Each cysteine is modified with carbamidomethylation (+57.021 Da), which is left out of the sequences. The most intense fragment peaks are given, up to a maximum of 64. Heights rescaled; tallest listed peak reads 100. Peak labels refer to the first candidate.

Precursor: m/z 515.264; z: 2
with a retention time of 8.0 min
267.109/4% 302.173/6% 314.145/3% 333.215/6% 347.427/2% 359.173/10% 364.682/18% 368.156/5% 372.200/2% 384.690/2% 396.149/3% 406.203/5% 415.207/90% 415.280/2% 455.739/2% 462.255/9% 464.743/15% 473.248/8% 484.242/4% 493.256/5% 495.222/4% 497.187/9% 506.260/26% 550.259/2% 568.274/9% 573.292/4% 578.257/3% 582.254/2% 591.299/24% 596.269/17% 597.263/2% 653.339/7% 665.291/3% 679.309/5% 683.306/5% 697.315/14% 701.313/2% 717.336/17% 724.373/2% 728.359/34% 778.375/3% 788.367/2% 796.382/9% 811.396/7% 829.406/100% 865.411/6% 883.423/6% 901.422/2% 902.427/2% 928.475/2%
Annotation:
| m/z | ion |
|---|---|
| 333.22 | y3 |
| 462.26 | y4 |
| 591.30 | y5 |
| 728.36 | y6 |
| 364.68 | y6++ |
| 829.41 | y7 |
| 415.21 | y7++ |
| 928.48 | y8 |
| 464.74 | y8++ |
| 302.17 | b3 |
| 568.27 | b5 |
| 697.32 | b6 |
| 796.38 | b7 |
| 883.42 | b8 |
| 573.29 | y5-H2O |
| 811.40 | y7-H2O |
| 406.20 | y7-H2O++ |
| 455.74 | y8-H2O++ |
| 550.26 | b5-H2O |
| 679.31 | b6-H2O |
| 778.38 | b7-H2O |
| 865.41 | b8-H2O |
| 506.26 | parent-H2O++ |
| 267.11 | int HE |
| 368.16 | int THE |
| 495.22 | int HEEV |
Candidates:
1) TVTHEEVSK (99%)
Calculated monoisotopic mass: 1028.5138 Da
Matched intensity: 78%
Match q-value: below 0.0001
Neutral mass: 1028.513 Da
Order not shown by the fragments: none

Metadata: The sample was sourced from Myxococcus xanthus. Experimental condition: material: cells; treatment: biotin 100 µM and cephalexin 35 µg/ml; time: 4 h; medium: 1% CTT liquid medium; extract: streptavidin enrichment of biotinylated proteins, on-bead tryptic digest. The proteins underwent trypsin digestion. Acquired on Orbitrap Exploris 480 with HCD.